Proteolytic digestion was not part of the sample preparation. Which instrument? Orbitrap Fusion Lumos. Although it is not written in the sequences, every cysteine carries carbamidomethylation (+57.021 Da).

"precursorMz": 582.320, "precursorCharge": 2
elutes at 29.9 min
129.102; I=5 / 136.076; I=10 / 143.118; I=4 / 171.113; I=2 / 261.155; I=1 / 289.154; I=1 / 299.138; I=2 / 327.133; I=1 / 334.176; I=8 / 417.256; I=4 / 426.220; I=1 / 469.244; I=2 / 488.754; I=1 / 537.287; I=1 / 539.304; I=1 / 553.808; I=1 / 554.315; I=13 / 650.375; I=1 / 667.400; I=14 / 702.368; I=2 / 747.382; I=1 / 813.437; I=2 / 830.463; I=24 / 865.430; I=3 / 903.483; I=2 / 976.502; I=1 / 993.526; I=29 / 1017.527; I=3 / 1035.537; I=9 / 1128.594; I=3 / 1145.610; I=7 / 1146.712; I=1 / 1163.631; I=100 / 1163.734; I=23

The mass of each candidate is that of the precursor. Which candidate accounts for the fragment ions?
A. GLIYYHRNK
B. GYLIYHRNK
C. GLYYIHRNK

C, GLYYIHRNK.

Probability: 99%
What each peak is:
y2	261.155
y3	417.256
y4	554.315
y5	667.400
y6	830.463
y7	993.526
y8++	553.808
b2	171.113
b3	334.176
b6	747.382
b7	903.483
b8	1017.527
y1-H2O	129.102
y4-NH3	537.287
y5-NH3	650.375
y6-NH3	813.437
y7-NH3	976.502
y7-NH3++	488.754
a2	143.118
precursor	1163.631
internal-YY-CO	299.138
internal-YY	327.133
imm Y	136.076